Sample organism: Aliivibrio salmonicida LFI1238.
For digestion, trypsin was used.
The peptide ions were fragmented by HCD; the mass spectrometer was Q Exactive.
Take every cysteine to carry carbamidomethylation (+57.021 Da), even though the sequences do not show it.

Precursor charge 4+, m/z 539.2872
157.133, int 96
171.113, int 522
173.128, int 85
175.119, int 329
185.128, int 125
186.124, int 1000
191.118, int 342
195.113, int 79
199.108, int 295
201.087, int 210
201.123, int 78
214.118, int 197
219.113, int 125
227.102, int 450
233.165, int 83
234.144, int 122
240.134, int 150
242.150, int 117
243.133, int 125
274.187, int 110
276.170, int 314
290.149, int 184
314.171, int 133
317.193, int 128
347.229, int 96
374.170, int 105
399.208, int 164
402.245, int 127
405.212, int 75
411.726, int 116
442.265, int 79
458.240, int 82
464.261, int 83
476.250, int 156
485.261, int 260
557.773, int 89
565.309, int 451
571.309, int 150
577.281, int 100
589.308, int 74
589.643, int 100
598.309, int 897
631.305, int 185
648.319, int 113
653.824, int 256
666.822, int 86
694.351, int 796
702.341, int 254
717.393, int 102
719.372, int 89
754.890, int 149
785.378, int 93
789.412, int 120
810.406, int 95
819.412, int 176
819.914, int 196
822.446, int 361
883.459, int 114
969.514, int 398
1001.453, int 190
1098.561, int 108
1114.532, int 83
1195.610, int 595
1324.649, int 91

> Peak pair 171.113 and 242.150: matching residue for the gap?
Gap of 71.037 observed, consistent with residue mass 71.037 for alanine (A).

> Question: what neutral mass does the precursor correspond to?
The expression (m/z − 1.00728) × 4 evaluates to 2153.120 Da.

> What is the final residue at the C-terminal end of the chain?
R, that is, arginine.

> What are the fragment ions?
157.13 (internal AL-CO), 171.11 (b2), 175.12 (y1), 185.13 (internal AL), 191.12 (internal AF-CO), 199.11 (internal EP-CO), 201.09 (internal EA), 219.11 (internal AF), 227.10 (internal EP), 242.15 (b3), 243.13 (internal LE), 274.19 (y2), 276.17 (internal FK), 314.17 (internal EAL), 374.17 (internal PEF), 399.21 (y9+++), 402.25 (y3), 405.21 (internal FKE), 411.73 (y6++), 442.27 (internal KEAL), 476.25 (y7-H2O++), 485.26 (y7++), 565.31 (y4), 589.31 (y14+++), 589.64 (y14+++ isotope), 598.31 (y9++), 631.31 (internal PEFKE), 653.82 (y10-H2O++), 694.35 (y5), 717.39 (b7), 719.37 (y11++), 754.89 (y12++), 810.41 (y13-H2O++), 819.41 (y13++), 819.91 (y13++ isotope), 822.45 (y6), 883.46 (y14++), 969.51 (y7), 1098.56 (y8), 1195.61 (y9), 1324.65 (y10)

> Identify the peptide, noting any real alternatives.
{"AVAFKEALEPEFKEYQVR": 0.99}

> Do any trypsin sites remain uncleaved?
Yes, 2: after K5 and K13.

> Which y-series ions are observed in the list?
y1, y2, y3, y4, y5, y6, y7, y8, y9, y10, y11, y12, y13 and y14.

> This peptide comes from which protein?
Serine hydroxymethyltransferase (glyA, B6EHX0), residues 272 to 289.